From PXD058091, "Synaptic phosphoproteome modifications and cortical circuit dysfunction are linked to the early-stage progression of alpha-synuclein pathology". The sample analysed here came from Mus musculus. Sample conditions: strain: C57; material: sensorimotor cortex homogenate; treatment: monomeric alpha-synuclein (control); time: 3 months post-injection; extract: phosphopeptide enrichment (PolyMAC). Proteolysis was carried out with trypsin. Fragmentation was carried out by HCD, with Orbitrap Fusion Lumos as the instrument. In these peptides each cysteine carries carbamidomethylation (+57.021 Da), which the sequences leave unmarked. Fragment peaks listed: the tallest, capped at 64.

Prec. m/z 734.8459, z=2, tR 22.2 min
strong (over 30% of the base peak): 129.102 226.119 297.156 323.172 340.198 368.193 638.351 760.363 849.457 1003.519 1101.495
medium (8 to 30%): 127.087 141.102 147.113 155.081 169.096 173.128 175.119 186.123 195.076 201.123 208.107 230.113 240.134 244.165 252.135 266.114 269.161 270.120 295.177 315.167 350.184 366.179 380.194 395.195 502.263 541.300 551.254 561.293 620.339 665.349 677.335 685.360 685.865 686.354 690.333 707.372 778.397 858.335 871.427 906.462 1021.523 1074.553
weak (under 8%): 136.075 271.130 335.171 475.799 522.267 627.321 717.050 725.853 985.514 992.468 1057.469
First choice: GPAAAPGAAS[+79.9663]PPAEPK
Conf.: 0.99
Modifications: phosphorylation on S10 | Formula: C61H98N17O23P | Calculated mass: 1467.6759 Da | Explained intensity: 57% | Cleavages seen: 9 of 15 | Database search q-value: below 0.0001 | Protein match: Ubiquilin-2 (Ubqln2, Q9QZM0) | Residues whose order the peaks leave open: G1-P2, P6-G7, A8-S10, P12-E14
Annotation: y11-98 1003.519, y6 638.351, b3 226.119, b4 297.156, y1-18 129.102, y11 1101.495, a5 340.198, b5 368.193, y2 244.165, a4 269.161, y6-18 620.339, y12-98 1074.553, b2 155.081, int PAA 240.134, int PA 169.096, int PA-28 141.102, y11-98^2 502.263, y11^2 551.254, int PPAE 395.195, a2 127.087, y10-98 906.462, b5-18 350.184, y5 541.300, y1 147.113, b3-18 208.107, y7-98 707.372, b7 522.267